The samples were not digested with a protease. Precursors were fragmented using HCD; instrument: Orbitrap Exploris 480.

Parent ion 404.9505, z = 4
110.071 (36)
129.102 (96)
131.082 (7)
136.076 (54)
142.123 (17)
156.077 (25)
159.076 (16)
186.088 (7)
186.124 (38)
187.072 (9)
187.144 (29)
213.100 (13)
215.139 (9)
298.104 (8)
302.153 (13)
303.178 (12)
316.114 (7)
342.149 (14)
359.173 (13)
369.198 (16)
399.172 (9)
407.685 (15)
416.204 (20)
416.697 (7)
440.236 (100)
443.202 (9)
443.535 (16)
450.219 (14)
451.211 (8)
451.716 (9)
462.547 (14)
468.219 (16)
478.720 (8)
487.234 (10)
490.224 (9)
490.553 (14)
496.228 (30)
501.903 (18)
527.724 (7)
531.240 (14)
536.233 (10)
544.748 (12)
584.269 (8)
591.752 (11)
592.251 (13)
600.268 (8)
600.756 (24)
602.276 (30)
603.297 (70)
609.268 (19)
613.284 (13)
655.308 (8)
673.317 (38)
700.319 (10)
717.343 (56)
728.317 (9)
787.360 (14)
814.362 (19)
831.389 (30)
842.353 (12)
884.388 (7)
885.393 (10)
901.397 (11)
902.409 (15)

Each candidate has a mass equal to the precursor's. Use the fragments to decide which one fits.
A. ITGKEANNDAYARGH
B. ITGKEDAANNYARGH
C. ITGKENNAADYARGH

Option B.

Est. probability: 0.99
Ions assigned: 110.071: immonium H | 131.082: TG-CO internal | 136.076: immonium Y | 156.077: y1 | 159.076: TG internal | 186.088: AN internal | 186.124: GK internal | 187.072: DA internal | 187.144: a2 | 213.100: y2 | 215.139: b2 | 298.104: EDA-H2O internal | 302.153: y5++ | 316.114: EDA internal | 359.173: y6++ | 369.198: y3 | 407.685: y7-NH3++ | 440.236: y4 | 443.202: y8-NH3++ | 451.716: y8++ | 468.219: y13+++ | 478.720: y9-NH3++ | 487.234: y9++ | 501.903: y14+++ | 536.233: y10-NH3++ | 544.748: y10++ | 600.268: y11-H2O++ | 600.756: y11-NH3++ | 603.297: y5 | 609.268: y11++ | 673.317: y12++ | 700.319: y6-NH3 | 717.343: y6 | 814.362: y7-NH3 | 831.389: y7 | 885.393: y8-NH3